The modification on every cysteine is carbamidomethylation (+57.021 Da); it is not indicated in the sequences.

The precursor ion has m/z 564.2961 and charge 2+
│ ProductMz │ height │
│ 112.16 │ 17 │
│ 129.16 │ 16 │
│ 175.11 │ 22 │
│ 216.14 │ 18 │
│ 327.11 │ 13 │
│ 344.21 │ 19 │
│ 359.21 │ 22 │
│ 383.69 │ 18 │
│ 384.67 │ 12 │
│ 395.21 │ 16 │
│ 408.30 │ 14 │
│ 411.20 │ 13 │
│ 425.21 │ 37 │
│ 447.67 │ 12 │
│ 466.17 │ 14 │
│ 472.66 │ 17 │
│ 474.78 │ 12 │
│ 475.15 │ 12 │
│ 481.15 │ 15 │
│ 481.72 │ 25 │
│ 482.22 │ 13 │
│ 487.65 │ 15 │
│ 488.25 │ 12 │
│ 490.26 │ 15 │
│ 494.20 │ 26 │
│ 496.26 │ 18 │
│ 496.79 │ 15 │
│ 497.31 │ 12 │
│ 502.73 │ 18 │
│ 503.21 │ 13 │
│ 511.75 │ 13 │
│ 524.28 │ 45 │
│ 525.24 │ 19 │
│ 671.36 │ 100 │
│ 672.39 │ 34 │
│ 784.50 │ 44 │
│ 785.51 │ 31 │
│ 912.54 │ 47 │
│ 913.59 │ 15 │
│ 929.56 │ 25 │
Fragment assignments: y1 at 175.11 | b2 at 216.14 | b3-NH3 at 327.11 | b3 at 344.21 | y3-NH3 at 408.30 | y3 at 425.21 | y4 at 524.28 | y4 isotope at 525.24 | y5 at 671.36 | y5 isotope at 672.39 | y6 at 784.50 | y7 at 912.54 | y7 isotope at 913.59
Best match: TNQLFVSYR
Confidence: 0.99
Mods: none; Calculated monoisotopic mass: 1126.5771 Da; Share of listed intensity explained: 49%; Bond coverage: 6 of 8; Precursor neutral mass: 1126.578 Da

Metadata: Derived from Chlamydomonas reinhardtii. Experimental condition: material: cells; genotype: expressing Venus-3xFLAG-tagged chloroplast protein; treatment: anti-FLAG affinity purification; medium: TP medium, air bubbling, 150 umol photons m-2 s-1 light; extract: FLAG pull-down eluate, in-gel tryptic digest. For digestion, trypsin was used. The data come from Orbitrap Fusion Lumos. MS2 resolution: low (0.5 m/z tolerance).